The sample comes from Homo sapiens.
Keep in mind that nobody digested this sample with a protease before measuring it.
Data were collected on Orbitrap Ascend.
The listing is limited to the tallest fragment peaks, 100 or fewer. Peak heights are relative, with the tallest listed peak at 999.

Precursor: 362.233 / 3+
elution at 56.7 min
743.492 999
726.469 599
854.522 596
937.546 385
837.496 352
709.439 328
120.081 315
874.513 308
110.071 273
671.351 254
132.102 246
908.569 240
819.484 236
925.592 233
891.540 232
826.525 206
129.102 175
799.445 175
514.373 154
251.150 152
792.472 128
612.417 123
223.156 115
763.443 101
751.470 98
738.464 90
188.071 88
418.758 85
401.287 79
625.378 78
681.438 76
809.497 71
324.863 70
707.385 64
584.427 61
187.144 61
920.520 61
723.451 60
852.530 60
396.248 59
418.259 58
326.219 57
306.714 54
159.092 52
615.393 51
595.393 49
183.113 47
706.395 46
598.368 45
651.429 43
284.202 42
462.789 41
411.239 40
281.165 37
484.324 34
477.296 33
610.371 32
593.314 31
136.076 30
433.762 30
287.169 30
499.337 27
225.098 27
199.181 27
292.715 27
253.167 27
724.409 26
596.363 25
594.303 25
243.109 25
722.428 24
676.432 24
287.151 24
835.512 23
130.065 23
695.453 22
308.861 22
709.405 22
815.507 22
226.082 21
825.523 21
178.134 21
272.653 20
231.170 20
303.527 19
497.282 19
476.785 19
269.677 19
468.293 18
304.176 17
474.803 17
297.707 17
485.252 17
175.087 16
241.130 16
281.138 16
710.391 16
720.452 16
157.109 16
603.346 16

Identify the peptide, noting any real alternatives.
KTRLINQVL
Estimated confidence: 99%

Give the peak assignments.
y1 132.102; y2 231.170; b5-H2O++ 297.707; b5++ 306.714; b7-H2O++ 418.758; b8-H2O++ 468.293; b8++ 477.296; int. TRLI 484.324; b4 499.337; a5 584.427; b5-NH3 595.393; b5 612.417; b6-NH3 709.439; b6 726.469; a7 826.525; b7-NH3 837.496; b7 854.522

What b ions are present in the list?
b4, b5, b6, b7 and b8.

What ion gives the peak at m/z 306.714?
m/z 306.714 corresponds to b5++, i.e. the first 5 residues (KTRLI), charge 2+.

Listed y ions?
y1 and y2.

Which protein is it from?
Short coiled-coil protein (SCOC, Q9UIL1), residues 97 to 105.